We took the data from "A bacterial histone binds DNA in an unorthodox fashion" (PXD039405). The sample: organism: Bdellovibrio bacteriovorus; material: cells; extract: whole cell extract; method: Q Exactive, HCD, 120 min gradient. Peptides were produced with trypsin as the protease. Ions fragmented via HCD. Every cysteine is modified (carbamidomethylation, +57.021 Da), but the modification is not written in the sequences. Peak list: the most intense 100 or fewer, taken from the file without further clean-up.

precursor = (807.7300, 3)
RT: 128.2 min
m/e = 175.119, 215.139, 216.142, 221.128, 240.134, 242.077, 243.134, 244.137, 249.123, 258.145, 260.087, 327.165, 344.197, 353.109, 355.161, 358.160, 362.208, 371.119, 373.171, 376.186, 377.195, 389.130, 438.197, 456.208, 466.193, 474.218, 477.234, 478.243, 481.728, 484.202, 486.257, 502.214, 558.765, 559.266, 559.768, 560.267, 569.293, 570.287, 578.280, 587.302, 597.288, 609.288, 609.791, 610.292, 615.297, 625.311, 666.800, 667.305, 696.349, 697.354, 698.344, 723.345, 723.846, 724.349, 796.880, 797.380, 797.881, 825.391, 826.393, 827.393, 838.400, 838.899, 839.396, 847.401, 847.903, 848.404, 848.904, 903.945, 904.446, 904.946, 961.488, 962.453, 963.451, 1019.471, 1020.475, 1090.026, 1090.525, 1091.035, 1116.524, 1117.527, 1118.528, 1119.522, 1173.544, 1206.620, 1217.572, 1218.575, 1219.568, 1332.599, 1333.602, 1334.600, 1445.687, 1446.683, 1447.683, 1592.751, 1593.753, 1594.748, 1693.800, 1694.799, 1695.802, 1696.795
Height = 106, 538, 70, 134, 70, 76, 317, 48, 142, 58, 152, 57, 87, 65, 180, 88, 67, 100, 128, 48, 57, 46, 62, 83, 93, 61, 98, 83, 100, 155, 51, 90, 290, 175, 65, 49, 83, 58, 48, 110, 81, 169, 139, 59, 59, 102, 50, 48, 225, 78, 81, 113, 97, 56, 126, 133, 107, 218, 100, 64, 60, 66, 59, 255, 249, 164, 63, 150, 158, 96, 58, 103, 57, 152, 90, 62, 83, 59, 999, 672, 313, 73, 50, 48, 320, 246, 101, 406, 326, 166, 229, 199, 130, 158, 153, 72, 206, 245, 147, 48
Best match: IEDGSLITFLDTPGHEAFTAMR
Probability: 50%
Lower-ranked matches: LEDGSLITFLDTPGHEAFTAMR (prob. 50%)
Precursor neutral mass: 2420.168 Da
Identified fragments (best match): 175.119 is y1, 215.139 is a2, 216.142 is a2 iso1, 221.128 is int TF-CO, 240.134 is int GSL-H2O, 242.077 is int DGS-H2O, 243.134 is b2, 244.137 is b2 iso1, 249.123 is int TF, 258.145 is int GSL, 260.087 is int DGS, 344.197 is int ITF-H2O, 358.160 is b3, 362.208 is int ITF, 373.171 is int DGSL, 376.186 is int FLD, 377.195 is y3, 389.130 is int EDGS, 474.218 is a5, 477.234 is int TFLD, 478.243 is y4, 481.728 is y8 2+, 484.202 is b5-H2O, 502.214 is b5, 558.765 is y10 2+, 559.266 is y10 2+ iso1, 559.768 is y10 2+ iso2, 560.267 is y10 2+ iso3, 587.302 is a6, 597.288 is b6-H2O, 609.288 is y11 2+, 609.791 is y11 2+ iso1, 610.292 is y11 2+ iso2, 615.297 is b6, 625.311 is y5, 666.800 is y12 2+, 667.305 is y12 2+ iso1, 696.349 is y6, 697.354 is y6 iso1, 723.345 is y13 2+, 723.846 is y13 2+ iso1, 724.349 is y13 2+ iso2, 796.880 is y14 2+, 797.380 is y14 2+ iso1, 797.881 is y14 2+ iso2, 825.391 is y7, 826.393 is y7 iso1, 827.393 is y7 iso2, 838.400 is y15-H2O 2+, 838.899 is y15-H2O 2+ iso1, 839.396 is y15-H2O 2+ iso2, 847.401 is y15 2+, 847.903 is y15 2+ iso1, 848.404 is y15 2+ iso2, 848.904 is y15 2+ iso3, 903.945 is y16 2+, 904.446 is y16 2+ iso1, 904.946 is y16 2+ iso2, 962.453 is y8, 963.451 is y8 iso1, 1019.471 is y9, 1020.475 is y9 iso1, 1090.026 is y20 2+, 1090.525 is y20 2+ iso1, 1091.035 is y20 2+ iso2, 1116.524 is y10, 1117.527 is y10 iso1, 1118.528 is y10 iso2, 1119.522 is y10 iso3, 1217.572 is y11, 1218.575 is y11 iso1, 1219.568 is y11 iso2, 1332.599 is y12, 1333.602 is y12 iso1, 1334.600 is y12 iso2, 1445.687 is y13, 1446.683 is y13 iso1, 1447.683 is y13 iso2, 1592.751 is y14, 1593.753 is y14 iso1, 1594.748 is y14 iso2, 1693.800 is y15, 1694.799 is y15 iso1, 1695.802 is y15 iso2, 1696.795 is y15 iso3